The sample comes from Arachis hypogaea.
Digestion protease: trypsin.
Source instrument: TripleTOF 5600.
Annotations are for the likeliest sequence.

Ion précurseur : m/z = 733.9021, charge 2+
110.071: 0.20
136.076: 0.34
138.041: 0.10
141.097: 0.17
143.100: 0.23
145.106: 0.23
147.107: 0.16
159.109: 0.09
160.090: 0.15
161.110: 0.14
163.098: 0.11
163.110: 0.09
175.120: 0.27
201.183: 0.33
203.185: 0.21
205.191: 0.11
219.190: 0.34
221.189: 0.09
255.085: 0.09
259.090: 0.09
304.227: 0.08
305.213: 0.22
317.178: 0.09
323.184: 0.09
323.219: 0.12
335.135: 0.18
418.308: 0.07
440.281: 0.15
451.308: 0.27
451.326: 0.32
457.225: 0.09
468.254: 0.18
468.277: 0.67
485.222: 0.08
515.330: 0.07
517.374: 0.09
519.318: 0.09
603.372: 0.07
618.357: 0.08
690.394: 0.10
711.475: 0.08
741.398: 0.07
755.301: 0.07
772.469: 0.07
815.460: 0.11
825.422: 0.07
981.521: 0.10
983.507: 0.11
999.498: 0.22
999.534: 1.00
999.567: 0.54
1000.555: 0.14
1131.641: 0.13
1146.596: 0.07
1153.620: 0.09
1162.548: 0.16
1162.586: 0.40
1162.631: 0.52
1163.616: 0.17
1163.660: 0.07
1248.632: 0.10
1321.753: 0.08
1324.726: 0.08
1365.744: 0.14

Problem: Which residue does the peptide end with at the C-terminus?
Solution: Arginine, R.

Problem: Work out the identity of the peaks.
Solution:
136.076: immonium Y
175.120: y1
305.213: intact tag
440.281: a1
468.277: b1
515.330: y4
815.460: y6
981.521: y8-H2O
999.534: y8

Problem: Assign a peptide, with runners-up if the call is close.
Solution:
1. [iTRAQ8plex]-YPSNWIQVR	95%

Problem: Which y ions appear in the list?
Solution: y1, y4, y6 and y8.